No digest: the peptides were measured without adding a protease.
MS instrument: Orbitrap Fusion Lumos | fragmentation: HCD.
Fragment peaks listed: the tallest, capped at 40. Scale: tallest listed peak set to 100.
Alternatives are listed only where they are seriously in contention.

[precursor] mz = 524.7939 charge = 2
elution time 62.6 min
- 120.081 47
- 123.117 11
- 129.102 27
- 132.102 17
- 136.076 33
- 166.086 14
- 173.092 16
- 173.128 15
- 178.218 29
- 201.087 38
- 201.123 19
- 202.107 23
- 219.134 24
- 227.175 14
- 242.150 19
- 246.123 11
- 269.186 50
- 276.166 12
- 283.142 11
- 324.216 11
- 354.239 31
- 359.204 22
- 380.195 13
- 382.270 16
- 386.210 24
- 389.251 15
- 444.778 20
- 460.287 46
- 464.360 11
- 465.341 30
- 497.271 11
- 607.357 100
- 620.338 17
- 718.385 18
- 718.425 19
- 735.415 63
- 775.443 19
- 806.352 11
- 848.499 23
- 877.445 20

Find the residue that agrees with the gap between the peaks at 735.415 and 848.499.
Measured gap 113.084 versus residue mass 113.084: a match to leucine or isoleucine (L/I).

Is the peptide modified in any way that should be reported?
No modification to report.

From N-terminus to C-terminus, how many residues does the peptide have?
9 residues in total.

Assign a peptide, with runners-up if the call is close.
EALQFALTR, secure

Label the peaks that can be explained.
y(5) 607.357, y(6) 735.415, imm F 120.081, y(4) 460.287, b(2) 201.087, y(7) 848.499, y(6)-H2O++ 359.204, internal LQ 242.150, y(6)-NH3 718.385, a(2) 173.092, y(3) 389.251, y(2) 276.166

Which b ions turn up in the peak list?
b2.

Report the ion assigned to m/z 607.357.
The signal at m/z 607.357 is annotated y(5): the last 5 residues (FALTR), charge 1+.

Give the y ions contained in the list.
y2, y3, y4, y5, y6 and y7.

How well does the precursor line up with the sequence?
Error +1.9 ppm vs. calculated m/z 524.7929.